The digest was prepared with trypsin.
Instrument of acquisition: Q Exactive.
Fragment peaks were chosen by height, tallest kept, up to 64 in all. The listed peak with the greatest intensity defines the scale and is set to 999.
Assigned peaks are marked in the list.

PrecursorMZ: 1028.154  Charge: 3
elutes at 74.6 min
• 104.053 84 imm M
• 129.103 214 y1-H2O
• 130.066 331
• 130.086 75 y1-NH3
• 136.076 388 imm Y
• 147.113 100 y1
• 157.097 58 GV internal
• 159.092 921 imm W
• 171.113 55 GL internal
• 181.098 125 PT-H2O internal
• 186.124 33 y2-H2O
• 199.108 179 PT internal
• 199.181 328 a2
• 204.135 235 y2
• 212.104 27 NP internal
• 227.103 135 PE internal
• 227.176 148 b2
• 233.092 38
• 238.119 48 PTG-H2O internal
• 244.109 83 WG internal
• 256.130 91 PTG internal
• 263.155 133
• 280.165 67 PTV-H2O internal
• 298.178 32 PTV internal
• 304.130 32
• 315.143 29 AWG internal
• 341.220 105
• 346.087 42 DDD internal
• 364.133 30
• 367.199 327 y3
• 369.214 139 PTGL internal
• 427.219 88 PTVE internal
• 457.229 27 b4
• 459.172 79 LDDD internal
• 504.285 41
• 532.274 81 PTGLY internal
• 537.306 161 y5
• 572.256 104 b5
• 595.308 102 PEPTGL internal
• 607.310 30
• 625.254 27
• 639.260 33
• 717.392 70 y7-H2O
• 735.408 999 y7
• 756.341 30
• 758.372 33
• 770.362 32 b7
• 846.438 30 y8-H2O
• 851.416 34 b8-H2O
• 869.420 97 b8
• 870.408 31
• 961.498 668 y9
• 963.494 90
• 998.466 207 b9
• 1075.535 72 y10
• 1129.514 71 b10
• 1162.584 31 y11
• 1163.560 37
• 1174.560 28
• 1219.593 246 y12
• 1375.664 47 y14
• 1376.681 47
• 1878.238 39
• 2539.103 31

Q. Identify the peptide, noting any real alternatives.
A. LLDDDPTVEMYSAAWGVGSNPEPTGLYGK
Confidence: confident, 99%

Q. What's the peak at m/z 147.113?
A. At m/z 147.113: y1, corresponding to the last residue (K), charge 1+.